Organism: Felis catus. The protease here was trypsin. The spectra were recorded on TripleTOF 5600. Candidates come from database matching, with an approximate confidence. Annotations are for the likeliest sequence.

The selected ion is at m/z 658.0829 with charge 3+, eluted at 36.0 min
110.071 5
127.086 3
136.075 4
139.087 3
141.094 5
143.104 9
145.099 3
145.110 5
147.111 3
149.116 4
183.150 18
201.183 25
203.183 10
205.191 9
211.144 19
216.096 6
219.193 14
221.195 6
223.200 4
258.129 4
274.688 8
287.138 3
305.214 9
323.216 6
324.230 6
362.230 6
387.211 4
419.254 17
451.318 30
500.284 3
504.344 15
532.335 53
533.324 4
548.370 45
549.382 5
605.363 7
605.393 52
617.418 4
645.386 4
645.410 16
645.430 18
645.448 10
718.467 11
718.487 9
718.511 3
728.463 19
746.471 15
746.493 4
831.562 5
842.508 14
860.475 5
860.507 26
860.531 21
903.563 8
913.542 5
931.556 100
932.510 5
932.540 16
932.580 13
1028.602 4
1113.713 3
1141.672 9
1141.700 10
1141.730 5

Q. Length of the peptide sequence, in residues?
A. 14 residues long.

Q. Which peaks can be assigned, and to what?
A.
internal PL-CO 183.150
internal PL 211.144
internal TN 216.096
y2^2 274.688
intact tag 305.214
internal PLL 324.230
b1 362.230
b2 419.254
y1 451.318
a3 504.344
b3 532.335
y2 548.370
y3 605.393
b4 645.430
y4 718.467
b5-H2O 728.463
b5 746.471
y5 831.562
b6-H2O 842.508
b6 860.507
b7-H2O 913.542
b7 931.556
b8 1028.602
b9 1141.700

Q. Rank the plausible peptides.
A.
#1 [iTRAQ8plex]-GGLLTNAPLLLGPK[iTRAQ8plex]	very strong, 99%

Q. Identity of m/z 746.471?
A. What appears at m/z 746.471 is b5, namely the first 5 residues (GGLLT), charge 1+.

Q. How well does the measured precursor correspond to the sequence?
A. Calculation gives m/z 658.0853, hence an error of -3.7 ppm.